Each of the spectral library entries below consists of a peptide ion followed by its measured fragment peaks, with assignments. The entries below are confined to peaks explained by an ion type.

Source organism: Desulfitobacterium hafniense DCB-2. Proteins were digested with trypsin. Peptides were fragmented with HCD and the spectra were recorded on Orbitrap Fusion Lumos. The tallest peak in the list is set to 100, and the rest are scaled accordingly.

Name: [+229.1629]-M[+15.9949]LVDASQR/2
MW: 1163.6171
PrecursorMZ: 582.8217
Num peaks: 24
101.072 2 Imm-Q
112.088 2 Imm-R-NH3
158.094 4 y(1)-NH3
175.121 19 y(1)
230.172 23 intact tag
286.154 5 y(2)-NH3
303.180 3 y(2)
373.186 4 y(3)-NH3
377.209 3 b(1)
426.295 8 b(2)-CH4SO
443.240 2 y(4)-H2O
444.224 2 y(4)-NH3
461.251 47 y(4)
490.294 2 b(2)
525.365 7 b(3)-CH4SO
550.822 100 parent-CH4SO²⁺
576.278 4 y(5)
640.392 39 b(4)-CH4SO
675.347 4 y(6)
704.391 4 b(4)
711.430 10 b(5)-CH4SO
775.428 2 b(5)
788.432 9 y(7)
798.463 8 b(6)-CH4SO
Estimated probability: 0.99

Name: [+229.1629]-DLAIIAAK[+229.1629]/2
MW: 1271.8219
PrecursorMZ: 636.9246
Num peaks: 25
157.135 3 int(LA-CO)
185.131 5 int(LA)
227.178 2 int(II)
230.173 57 intact tag
298.216 5 int(LAI)
345.201 67 b(1)
369.254 2 int(AIIA)
376.280 32 y(1)
430.292 20 a(2)
447.318 29 y(2)
458.287 44 b(2)
501.330 14 a(3)
518.356 43 y(3)
529.325 100 b(3)
614.415 14 y(4)-NH3
627.922 3 parent-H2O²⁺
631.441 42 y(4)
642.410 72 b(4)
727.500 4 y(5)-NH3
744.527 22 y(5)
755.495 39 b(5)
815.564 20 y(6)
826.533 26 b(6)
897.571 10 b(7)
928.650 13 y(7)
Estimated probability: 0.99

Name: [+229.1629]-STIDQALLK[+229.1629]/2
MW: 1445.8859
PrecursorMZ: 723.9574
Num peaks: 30
230.172 100 intact tag
289.210 11 a(1)
315.133 5 int(DQA)
317.205 20 b(1)
376.279 73 y(1)
390.259 5 a(2)
400.243 4 b(2)-H2O
418.254 23 b(2)
489.364 44 y(2)
503.344 5 a(3)
531.339 14 b(3)
602.450 28 y(3)
646.367 64 b(4)
673.487 23 y(4)
714.952 40 parent-H2O²⁺
746.432 6 a(5)
756.416 9 b(5)-H2O
774.427 42 b(5)
784.520 8 y(5)-NH3
801.546 20 y(5)
817.469 8 a(6)
827.456 15 b(6)-H2O
845.465 53 b(6)
916.576 9 y(6)
930.553 6 a(7)
940.540 9 b(7)-H2O
958.550 47 b(7)
1029.660 7 y(7)
1071.635 24 b(8)
1130.710 6 y(8)
Estimated probability: 0.99